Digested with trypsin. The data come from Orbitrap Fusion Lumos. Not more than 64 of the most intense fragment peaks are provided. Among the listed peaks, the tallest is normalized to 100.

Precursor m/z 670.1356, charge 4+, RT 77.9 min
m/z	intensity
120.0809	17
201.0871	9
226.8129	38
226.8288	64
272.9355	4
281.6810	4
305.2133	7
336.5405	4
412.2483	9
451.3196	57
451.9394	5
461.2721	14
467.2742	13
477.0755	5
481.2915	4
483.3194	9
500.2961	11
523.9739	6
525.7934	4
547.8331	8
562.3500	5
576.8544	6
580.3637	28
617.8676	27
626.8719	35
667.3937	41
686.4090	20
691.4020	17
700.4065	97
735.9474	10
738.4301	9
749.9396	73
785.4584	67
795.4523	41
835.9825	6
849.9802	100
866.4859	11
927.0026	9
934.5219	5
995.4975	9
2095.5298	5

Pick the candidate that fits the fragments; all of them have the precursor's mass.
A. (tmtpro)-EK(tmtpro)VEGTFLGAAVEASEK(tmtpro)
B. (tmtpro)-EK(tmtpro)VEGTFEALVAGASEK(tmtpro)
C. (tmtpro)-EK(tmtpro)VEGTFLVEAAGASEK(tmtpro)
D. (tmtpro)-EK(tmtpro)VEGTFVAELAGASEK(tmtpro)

Option D, (tmtpro)-EK(tmtpro)VEGTFVAELAGASEK(tmtpro). Compare the matched b and y ions: 9 for A, 10 for B, 10 for C and 13 for D.

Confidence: 99%
Interpreted peaks:
imm F: 120.08
int(AE): 201.09
y(2)-H2O^2: 281.68
whole tag: 305.21
y(1): 451.32
b(3)^2: 483.32
b(4)^2: 547.83
y(2)-H2O: 562.35
y(2): 580.36
b(6)-H2O^2: 617.87
b(6)^2: 626.87
y(3): 667.39
b(7)-H2O^2: 691.40
b(7)^2: 700.41
y(4): 738.43
b(8)^2: 749.94
b(9)^2: 785.46
y(5): 795.45
b(10)^2: 849.98
y(6): 866.49